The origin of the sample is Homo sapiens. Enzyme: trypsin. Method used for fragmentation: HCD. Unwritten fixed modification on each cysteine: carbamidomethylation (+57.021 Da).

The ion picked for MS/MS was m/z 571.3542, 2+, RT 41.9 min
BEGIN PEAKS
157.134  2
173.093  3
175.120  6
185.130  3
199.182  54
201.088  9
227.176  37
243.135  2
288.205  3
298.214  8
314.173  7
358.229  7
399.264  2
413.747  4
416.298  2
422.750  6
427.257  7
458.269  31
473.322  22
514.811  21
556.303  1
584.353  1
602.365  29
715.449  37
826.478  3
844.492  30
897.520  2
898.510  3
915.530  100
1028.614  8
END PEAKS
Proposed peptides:
- LLAELEGKLR | very high
PTMs: none; Chemical formula: C51H92N14O15; Backbone bonds with an ion: 9 of 9; Protein match: TNF receptor-associated factor 1 (TRAF1, Q13077); Organism: Homo sapiens; Neutral mass: 1140.694 Da; Order taken from the database: none
Assignments:
internal LA-CO: 157.134
internal AE-CO: 173.093
y1: 175.120
internal LA: 185.130
a2: 199.182
internal AE: 201.088
b2: 227.176
internal EL: 243.135
y2: 288.205
b3: 298.214
internal LAE: 314.173
y6 2+: 358.229
a4: 399.264
y7-H2O 2+: 413.747
y3: 416.298
y7 2+: 422.750
b4: 427.257
y8 2+: 458.269
y4: 473.322
y9 2+: 514.811
y5-H2O: 584.353
y5: 602.365
y6: 715.449
y7-H2O: 826.478
y7: 844.492
y8-H2O: 897.520
y8-NH3: 898.510
y8: 915.530
y9: 1028.614